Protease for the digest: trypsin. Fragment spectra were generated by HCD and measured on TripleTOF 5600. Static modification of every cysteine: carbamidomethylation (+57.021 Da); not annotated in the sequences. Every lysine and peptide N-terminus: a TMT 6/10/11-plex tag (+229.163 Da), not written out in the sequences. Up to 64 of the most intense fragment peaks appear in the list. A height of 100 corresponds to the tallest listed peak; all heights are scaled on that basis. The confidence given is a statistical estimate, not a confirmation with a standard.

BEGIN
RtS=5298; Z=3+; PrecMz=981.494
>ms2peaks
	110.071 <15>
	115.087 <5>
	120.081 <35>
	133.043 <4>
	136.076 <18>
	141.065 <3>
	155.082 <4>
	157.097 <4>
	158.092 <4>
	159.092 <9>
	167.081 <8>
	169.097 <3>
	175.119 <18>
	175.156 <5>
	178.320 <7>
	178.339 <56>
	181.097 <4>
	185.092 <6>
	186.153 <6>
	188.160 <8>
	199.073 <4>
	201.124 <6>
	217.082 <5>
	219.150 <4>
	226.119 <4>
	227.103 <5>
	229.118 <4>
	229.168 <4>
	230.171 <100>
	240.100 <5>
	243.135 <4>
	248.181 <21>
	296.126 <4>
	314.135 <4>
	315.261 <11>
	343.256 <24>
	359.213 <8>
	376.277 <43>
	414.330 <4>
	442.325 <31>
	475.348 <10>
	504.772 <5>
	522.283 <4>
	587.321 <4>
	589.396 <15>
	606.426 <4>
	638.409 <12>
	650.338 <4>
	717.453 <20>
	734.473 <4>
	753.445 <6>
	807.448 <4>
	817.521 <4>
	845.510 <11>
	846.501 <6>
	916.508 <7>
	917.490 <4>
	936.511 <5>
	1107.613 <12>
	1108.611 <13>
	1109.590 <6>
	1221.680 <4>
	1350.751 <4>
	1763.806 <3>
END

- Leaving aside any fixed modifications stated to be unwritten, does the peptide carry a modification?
  No modifications to list.

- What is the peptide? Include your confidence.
  LVFQQFDLEPSEGCFYDYVK
Reliability: 0.99

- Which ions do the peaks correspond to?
  cleaved tag 230.171
y(1) 376.277
imm F 120.081
b(2) 442.325
b(1) 343.256
b(4) 717.453
imm Y 136.076
b(3) 589.396
b(7) iso1 1108.611
y(3) 638.409
b(7) 1107.613
b(5) 845.510
a(1) 315.261
y(2) 475.348
y(5) 916.508
y(4) 753.445
a(5) 817.521
a(2) 414.330
EPS internal 314.135
imm C(cam) 133.043
EPS-H2O internal 296.126